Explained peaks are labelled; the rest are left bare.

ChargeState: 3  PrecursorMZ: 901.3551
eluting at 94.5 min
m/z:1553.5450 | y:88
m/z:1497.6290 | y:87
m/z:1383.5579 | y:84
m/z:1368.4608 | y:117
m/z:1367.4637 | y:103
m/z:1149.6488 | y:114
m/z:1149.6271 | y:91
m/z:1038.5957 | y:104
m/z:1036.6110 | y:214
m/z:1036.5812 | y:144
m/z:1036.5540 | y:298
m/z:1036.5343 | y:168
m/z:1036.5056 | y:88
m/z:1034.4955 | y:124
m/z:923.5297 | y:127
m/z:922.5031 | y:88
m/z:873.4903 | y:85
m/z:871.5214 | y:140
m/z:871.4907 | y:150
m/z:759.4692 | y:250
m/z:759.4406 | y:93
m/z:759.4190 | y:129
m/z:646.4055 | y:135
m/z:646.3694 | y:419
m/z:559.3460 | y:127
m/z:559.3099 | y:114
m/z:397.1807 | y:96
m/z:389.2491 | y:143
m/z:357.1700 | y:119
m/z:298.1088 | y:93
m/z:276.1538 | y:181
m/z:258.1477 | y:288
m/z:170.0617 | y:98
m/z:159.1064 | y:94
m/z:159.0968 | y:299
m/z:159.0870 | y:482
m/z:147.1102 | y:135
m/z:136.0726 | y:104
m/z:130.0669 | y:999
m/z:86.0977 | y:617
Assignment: unassigned
Precursor neutral mass: 2701.043 Da

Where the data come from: Experimental condition: organism: Lactobacillus reuteri; strain: ATCC 23272; material: cell pellet; time: 60 h growth; medium: MRS broth, anaerobic. The proteins had been digested by trypsin. Source instrument: TripleTOF 5600.